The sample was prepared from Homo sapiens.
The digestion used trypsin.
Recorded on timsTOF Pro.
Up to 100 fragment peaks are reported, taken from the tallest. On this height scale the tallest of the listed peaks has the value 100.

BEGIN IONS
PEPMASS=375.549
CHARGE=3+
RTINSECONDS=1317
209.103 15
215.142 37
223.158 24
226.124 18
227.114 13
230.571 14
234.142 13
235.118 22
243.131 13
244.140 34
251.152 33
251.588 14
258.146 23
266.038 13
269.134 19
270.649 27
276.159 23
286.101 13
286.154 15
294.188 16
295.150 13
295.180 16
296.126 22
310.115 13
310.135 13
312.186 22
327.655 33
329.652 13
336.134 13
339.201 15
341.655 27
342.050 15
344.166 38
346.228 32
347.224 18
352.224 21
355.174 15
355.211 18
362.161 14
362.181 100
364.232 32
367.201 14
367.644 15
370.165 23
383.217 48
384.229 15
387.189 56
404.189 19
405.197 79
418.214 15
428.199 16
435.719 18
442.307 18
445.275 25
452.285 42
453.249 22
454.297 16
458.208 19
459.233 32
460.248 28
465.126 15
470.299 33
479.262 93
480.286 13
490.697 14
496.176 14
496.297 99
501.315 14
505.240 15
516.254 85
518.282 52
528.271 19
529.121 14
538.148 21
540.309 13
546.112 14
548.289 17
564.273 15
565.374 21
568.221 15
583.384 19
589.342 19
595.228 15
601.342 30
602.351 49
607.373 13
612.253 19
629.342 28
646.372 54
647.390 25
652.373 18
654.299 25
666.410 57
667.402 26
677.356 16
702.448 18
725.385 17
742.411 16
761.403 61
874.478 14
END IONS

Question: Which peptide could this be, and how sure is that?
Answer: HLIDKLEEK
Est. probability: 0.98

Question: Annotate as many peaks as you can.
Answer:
223.158 a2
251.152 b2
258.146 y2-H2O
276.159 y2
295.180 b5-H2O 2+
346.228 b3-H2O
364.232 b3
387.189 y3-H2O
405.197 y3
470.299 LIDK internal
479.262 b4
518.282 y4
589.342 b5-H2O
629.342 y5-NH3
646.372 y5
761.403 y6
874.478 y7

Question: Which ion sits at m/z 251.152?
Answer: m/z 251.152, ion b2, the first 2 residues (HL), charge 1+.

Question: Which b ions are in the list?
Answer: b2, b3 and b4.

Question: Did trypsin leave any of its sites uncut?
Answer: The chain stayed uncut after K5, which makes 1.